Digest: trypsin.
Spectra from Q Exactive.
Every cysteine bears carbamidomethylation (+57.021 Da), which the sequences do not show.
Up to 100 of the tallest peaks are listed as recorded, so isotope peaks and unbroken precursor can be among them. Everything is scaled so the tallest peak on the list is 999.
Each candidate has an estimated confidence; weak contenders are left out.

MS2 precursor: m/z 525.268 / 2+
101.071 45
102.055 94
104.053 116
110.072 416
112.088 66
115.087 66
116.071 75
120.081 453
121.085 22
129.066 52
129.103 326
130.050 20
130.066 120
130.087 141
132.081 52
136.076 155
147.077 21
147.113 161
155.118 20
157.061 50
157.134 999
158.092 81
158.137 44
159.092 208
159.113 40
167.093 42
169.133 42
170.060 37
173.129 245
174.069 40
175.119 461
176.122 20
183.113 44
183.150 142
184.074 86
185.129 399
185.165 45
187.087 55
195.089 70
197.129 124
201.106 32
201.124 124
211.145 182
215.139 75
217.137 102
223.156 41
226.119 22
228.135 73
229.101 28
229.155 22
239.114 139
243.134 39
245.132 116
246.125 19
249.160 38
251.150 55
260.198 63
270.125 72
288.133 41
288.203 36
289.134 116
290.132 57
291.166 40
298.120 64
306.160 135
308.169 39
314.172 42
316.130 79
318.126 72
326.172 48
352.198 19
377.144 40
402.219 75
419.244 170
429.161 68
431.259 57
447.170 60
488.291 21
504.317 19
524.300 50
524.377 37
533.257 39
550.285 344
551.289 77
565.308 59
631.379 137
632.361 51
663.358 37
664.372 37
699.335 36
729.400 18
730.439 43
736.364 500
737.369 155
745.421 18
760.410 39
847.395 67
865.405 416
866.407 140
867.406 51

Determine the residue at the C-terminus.
Arginine, i.e. R.

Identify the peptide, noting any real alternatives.
ALEWMLMR
How sure: almost certain

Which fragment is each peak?
imm. E = 102.06; imm. M = 104.05; imm. R-NH3 = 112.09; a2 = 157.13; y1-NH3 = 158.09; a2 isotope = 158.14; imm. W = 159.09; y1 = 175.12; y1 isotope = 176.12; b2 = 185.13; int LE-CO = 215.14; int ML-CO = 217.14; int LE = 243.13; int ML = 245.13; int EW-CO = 288.13; y2-NH3 = 289.13; int WM-CO = 290.13; int EW-H2O = 298.12; y2 = 306.16; b3 = 314.17; int EW = 316.13; int WM = 318.13; y3-NH3 = 402.22; y3 = 419.24; int EWM-H2O = 429.16; int EWM = 447.17; y4-NH3 = 533.26; y4 = 550.29; y4 isotope = 551.29; y5 = 736.36; y5 isotope = 737.37; y6-H2O = 847.40; y6 = 865.41; y6 isotope = 866.41; y6 2nd isotope = 867.41

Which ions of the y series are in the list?
y1, y2, y3, y4, y5 and y6.